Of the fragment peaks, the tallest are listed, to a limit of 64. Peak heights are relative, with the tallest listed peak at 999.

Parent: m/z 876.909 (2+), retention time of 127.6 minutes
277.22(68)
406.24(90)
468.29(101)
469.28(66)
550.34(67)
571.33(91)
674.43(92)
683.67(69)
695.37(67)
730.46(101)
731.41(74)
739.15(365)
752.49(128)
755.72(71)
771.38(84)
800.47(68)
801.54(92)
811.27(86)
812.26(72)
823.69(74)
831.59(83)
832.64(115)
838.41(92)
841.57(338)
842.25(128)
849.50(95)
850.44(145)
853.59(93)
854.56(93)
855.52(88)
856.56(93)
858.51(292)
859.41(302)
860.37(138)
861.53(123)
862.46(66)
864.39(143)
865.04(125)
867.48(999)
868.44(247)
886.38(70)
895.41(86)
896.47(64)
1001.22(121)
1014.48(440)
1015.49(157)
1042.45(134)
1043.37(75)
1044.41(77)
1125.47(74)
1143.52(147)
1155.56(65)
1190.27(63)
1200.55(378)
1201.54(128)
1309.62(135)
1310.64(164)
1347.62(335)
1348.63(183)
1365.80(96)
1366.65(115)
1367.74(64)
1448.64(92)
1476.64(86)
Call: YLEFGEFN[Deamidated]GNLYGTK 0.99
Modified residues: deamidation on N8
Chemical formula: C82H113N17O26
Matched intensity: 50%
Cleavages seen: 10 of 14
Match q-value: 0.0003
Measured neutral mass: 1751.803 Da
Residues whose order the peaks leave open: Y1-L2, N10-L11, G13-K15
Peaks accounted for:
277.22(68) <b2>
406.24(90) <b3>
468.29(101) <y4>
469.28(66) <unknown>
550.34(67) <unknown>
571.33(91) <unknown>
674.43(92) <y12++>
683.67(69) <unknown>
695.37(67) <y6>
730.46(101) <unknown>
731.41(74) <unknown>
739.15(365) <y13++ or b6>
752.49(128) <y7>
755.72(71) <unknown>
771.38(84) <unknown>
800.47(68) <unknown>
801.54(92) <unknown>
811.27(86) <unknown>
812.26(72) <unknown>
823.69(74) <unknown>
831.59(83) <unknown>
832.64(115) <unknown>
838.41(92) <unknown>
841.57(338) <unknown>
842.25(128) <unknown>
849.50(95) <y8-H2O>
850.44(145) <y8-NH3>
853.59(93) <unknown>
854.56(93) <unknown>
855.52(88) <unknown>
856.56(93) <unknown>
858.51(292) <unknown>
859.41(302) <unknown>
860.37(138) <unknown>
861.53(123) <unknown>
862.46(66) <unknown>
864.39(143) <unknown>
865.04(125) <unknown>
867.48(999) <y8>
868.44(247) <y8 isotope>
886.38(70) <b7>
895.41(86) <unknown>
896.47(64) <unknown>
1001.22(121) <unknown>
1014.48(440) <y9>
1015.49(157) <y9 isotope>
1042.45(134) <unknown>
1043.37(75) <unknown>
1044.41(77) <unknown>
1125.47(74) <y10-H2O>
1143.52(147) <y10>
1155.56(65) <b10-NH3>
1190.27(63) <unknown>
1200.55(378) <y11>
1201.54(128) <y11 isotope>
1309.62(135) <unknown>
1310.64(164) <unknown>
1347.62(335) <y12>
1348.63(183) <y12 isotope>
1365.80(96) <unknown>
1366.65(115) <unknown>
1367.74(64) <unknown>
1448.64(92) <b12>
1476.64(86) <y13>

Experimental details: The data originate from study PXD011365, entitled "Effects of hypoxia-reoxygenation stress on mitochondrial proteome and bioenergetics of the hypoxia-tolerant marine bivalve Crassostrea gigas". In terms of species, the sample is from Magallana gigas. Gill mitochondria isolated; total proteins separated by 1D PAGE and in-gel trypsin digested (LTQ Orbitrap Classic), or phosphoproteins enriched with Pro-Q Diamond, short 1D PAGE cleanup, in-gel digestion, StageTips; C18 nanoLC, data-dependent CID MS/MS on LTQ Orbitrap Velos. Sample details: material: gill mitochondria; extract: phosphoprotein-enriched mitochondrial proteins. For digestion, trypsin was used. Fragmented by CID. Low-resolution MS/MS; allow 0.5 m/z on fragment masses.